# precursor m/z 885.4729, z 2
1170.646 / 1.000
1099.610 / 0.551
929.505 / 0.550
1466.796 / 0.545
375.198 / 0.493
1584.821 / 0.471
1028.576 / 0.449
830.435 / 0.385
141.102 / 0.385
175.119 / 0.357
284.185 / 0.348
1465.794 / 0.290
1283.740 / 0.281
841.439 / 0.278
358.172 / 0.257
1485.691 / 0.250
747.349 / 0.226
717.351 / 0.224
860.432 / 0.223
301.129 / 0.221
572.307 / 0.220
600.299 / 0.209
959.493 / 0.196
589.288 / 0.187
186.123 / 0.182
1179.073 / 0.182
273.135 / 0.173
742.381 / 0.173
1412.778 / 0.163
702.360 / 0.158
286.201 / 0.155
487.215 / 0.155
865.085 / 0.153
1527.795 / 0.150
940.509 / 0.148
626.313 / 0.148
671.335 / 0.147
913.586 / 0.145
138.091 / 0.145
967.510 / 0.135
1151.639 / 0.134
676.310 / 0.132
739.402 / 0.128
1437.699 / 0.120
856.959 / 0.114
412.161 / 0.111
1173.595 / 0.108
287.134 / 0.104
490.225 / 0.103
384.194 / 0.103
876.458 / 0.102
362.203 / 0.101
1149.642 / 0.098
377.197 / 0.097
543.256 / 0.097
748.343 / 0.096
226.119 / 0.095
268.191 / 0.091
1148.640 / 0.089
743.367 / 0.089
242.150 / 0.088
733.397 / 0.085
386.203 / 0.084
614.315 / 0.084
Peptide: (cam)-KGDEIAAVVLQVDAER (prob. 70%) or K(cam)GDEIAAVVLQVDAER (prob. 20%)
Same sequence; the site is what is uncertain.
Observed mass: 1768.931 Da
Marked peaks for the leading candidate:
y1: 175.119
b1: 186.123
b2-17: 226.119
internal-LQ: 242.150
y2-17: 287.134
b3: 358.172
y3: 375.198
b4: 487.215
y4: 490.225
a5: 572.307
y5: 589.288
b5: 600.299
b6: 671.335
y6: 717.351
y7: 830.435
b8: 841.439
y8: 929.505
b9: 940.509
y9: 1028.576
y10: 1099.610
y11: 1170.646
y12: 1283.740
y13: 1412.778
b14: 1466.796
y14: 1527.795
y15: 1584.821

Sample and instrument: Sample conditions: method: data-dependent acquisition. Protease: trypsin. Fragmented using HCD.